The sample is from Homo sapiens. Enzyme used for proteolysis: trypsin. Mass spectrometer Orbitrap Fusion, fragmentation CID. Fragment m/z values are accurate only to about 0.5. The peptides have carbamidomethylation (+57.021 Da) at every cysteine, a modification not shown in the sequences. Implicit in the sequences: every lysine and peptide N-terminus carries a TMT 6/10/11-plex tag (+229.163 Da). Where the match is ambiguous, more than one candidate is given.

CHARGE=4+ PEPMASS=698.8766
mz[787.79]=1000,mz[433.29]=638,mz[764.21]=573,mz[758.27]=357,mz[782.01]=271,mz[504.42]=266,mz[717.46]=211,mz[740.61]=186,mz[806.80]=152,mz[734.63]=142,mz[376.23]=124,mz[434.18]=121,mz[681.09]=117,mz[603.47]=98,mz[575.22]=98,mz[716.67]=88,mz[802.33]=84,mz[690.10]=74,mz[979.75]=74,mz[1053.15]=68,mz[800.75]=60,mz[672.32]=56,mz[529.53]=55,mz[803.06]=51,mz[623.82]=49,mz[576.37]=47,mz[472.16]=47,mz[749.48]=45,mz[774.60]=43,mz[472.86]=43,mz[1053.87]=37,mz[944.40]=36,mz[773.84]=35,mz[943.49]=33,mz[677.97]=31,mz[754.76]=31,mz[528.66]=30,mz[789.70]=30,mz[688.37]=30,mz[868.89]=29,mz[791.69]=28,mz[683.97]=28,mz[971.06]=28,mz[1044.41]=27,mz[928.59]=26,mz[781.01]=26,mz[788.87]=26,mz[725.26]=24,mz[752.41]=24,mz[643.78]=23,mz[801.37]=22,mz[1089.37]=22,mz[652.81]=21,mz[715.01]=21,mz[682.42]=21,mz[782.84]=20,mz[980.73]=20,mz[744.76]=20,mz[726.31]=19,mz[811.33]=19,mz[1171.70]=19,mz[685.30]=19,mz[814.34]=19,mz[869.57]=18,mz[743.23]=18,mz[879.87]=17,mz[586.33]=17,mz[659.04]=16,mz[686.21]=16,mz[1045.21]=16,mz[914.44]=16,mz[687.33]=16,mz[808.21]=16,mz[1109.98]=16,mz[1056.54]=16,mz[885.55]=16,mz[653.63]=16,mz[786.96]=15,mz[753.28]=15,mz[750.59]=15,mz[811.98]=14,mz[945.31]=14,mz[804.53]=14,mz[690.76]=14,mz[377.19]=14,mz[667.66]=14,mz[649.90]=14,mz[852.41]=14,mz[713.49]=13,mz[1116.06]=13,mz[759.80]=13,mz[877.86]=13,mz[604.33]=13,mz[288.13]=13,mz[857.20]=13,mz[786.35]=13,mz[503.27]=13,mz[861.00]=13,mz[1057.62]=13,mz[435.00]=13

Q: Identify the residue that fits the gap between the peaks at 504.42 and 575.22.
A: Here the gap is 70.80, a match for alanine (A) with its residue mass of 71.04.

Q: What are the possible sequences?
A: EPFPGWIDNFNGPSGLFIAAGK
Probability: 0.99

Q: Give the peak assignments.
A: y1 (376.23); y1 isotope (377.19); y2 (433.29); y2 isotope (434.18); y3 (504.42); y4 (575.22); y4 isotope (576.37); b3 (603.47); b3 isotope (604.33); y11²⁺ (623.82); y12²⁺ (681.09); b4-H2O (682.42); y5 (688.37); b11²⁺ (773.84); b12²⁺ (802.33); y15²⁺ (868.89); b6 (943.49); b17²⁺ (1053.15)

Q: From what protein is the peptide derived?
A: Fatty acyl-CoA reductase 1 (FAR1, Q8WVX9), residues 238 to 259.

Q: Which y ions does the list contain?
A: y1, y2, y3, y4, y5, y11, y12 and y15.